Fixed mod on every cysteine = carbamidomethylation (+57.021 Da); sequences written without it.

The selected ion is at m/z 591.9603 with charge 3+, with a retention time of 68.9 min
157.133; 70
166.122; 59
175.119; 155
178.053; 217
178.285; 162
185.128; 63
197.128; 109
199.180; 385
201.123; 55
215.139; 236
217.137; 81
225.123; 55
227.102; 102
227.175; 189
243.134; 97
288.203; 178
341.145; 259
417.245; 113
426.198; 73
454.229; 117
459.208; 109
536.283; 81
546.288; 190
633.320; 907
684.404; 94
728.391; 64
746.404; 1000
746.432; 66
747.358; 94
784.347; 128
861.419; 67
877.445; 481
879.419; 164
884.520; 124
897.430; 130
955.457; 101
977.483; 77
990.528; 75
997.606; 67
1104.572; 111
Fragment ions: 175.119: y1, 288.203: y2, 417.245: y3, 546.288: y4, 633.320: y5, 746.404: y6, 877.445: y7, 990.528: y8, 1104.572: y9, 243.134: b2, 784.347: b7, 897.430: b8, 728.391: y6-H2O, 225.123: b2-H2O, 426.198: b4-H2O, 879.419: b8-H2O, 215.139: a2, 201.123: int(IS), 227.102: int(PE), 341.145: int(NPE), 454.229: int(PENL), 459.208: int(LSEE)
Top hit: EISNPENLMLSEELR
Confidence: 99%
Modified residues: none
Elemental formula: C74H124N20O28S
Error: -1.3 ppm
Matched intensity: 70%
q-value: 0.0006
Source protein: ECF RNA polymerase sigma-E factor (rpoE, P0AGB8)
Position in protein: 114-128
Protein's organism: Escherichia coli
Stretches of unproven order: E1-I2, S3-E6

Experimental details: Material from Escherichia coli was analysed. The sample: run type: fraction series; strain: K12; material: affinity pull-down eluate from cell lysate; genotype: SPA-tagged rpoB; treatment: anti-FLAG pull-down, bait RpoB; extract: sulfo-SDA crosslinked tryptic peptides, peptide size exclusion fraction; fraction: SEC fraction 10. Digested with trypsin. Instrument | Orbitrap Fusion Lumos.